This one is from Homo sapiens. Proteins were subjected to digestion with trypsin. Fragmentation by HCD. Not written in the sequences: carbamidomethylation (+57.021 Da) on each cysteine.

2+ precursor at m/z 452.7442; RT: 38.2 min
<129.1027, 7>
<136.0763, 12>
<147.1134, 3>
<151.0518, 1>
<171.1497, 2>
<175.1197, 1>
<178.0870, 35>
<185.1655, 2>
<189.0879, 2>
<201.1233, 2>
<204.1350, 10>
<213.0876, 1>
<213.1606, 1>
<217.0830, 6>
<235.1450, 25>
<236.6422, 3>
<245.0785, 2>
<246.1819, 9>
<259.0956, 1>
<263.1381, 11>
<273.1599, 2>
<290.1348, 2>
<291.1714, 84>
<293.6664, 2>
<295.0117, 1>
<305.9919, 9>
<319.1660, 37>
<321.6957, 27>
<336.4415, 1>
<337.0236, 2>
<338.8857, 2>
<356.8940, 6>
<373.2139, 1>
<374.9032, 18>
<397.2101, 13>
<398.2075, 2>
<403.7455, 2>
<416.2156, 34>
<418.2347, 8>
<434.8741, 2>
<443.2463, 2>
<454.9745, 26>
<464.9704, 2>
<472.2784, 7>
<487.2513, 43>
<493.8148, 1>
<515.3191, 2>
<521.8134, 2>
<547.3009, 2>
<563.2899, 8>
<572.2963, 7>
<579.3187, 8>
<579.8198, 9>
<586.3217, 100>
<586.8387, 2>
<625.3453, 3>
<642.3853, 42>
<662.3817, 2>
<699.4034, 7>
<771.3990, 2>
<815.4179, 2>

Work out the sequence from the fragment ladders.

The 2+ precursor ion, m/z 452.7442, has neutral mass 903.474 Da.

y series, read from the C-terminus, starting from water plus a proton (19.018):
y1 147.1134: +128.0956 = K
y2 204.1350: +57.0216 = G
y4 416.2156: +212.0806 = a gap that fits D + P (order open)
y5 487.2513: +71.0357 = A
y7 699.4034: +212.1521 = a gap that fits L/I + V (order open)
Spacing between the final y ion and MH+: 205.08 = Y with the terminal +42.01

b series, N-terminal end first, starting from the mass of a proton (1.007):
b 319.1660: +318.1587 = a gap, not read here
b 418.2347: +99.0687 = V
b 586.3217: +168.0870 = a gap that fits A + P (order open)
Subtract the last b ion from the whole peptide (MH+, less water): 300.15 = a gap, not read here

Between the cleavages of b 319.1660 and y 699.4034, by the precursor mass: 113.08 = L/I
Between the cleavages of b 586.3217 and y 416.2156, by the precursor mass: 97.05 = P
Between the cleavages of b 586.3217 and y 204.1350, by the precursor mass: 115.03 = D

Spectrum assigned to (ac)-YLVAPDGK (calc. 903.470 Da). The steps do not tell L from I, so the letters chosen there are not shown by the ladders.

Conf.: 99%
Peak labels: 147.1134 is y1; 204.1350 is y2; 416.2156 is y4; 487.2513 is y5; 293.6664 is y6^2; 699.4034 is y7; 319.1660 is b2; 418.2347 is b3; 586.3217 is b5; 129.1027 is y1-H2O; 398.2075 is y4-H2O; 178.0870 is a1; 291.1714 is a2; 185.1655 is int(LV-CO); 213.0876 is int(PD); 213.1606 is int(LV); 136.0763 is immonium Y